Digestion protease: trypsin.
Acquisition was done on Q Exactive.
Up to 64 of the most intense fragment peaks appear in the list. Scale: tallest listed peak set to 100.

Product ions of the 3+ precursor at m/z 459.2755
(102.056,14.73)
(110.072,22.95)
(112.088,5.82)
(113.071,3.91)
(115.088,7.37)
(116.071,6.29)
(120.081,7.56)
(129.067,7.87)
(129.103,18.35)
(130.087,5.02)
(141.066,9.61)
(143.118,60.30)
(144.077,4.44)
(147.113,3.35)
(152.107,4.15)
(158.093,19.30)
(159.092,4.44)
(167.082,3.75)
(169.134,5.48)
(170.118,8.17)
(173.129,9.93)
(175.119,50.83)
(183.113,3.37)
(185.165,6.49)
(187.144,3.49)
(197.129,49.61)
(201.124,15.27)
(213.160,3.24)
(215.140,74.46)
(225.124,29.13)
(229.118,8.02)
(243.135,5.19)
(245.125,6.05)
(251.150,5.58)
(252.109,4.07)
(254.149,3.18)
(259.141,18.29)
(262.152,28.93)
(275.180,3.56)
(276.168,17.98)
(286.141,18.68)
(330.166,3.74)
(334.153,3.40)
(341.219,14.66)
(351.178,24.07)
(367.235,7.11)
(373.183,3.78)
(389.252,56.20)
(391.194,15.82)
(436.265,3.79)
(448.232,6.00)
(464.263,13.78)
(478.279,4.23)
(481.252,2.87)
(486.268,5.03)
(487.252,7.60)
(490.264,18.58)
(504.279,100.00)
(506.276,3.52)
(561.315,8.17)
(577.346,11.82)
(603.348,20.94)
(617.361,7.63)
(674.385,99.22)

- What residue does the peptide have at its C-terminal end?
  R (arginine).

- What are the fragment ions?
  175.119 y1, 262.152 y2, 391.194 y3, 490.264 y4, 603.348 y5, 351.178 b3, 464.263 b4, 577.346 b5, 158.093 y1-NH3, 245.125 y2-NH3, 373.183 y3-H2O, 334.153 b3-NH3, 436.265 a4, 478.279 int(NHIL), 102.056 immonium E, 110.072 immonium H, 112.088 immonium R-NH3

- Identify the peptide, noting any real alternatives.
  VNHILPVLVESR (confident)
Apparently also in the isolation window: ELGIDLTR (2+), giving 243.135 b2, 276.168 y2, 389.252 y3, 504.279 y4, 617.361 y5, 674.385 y6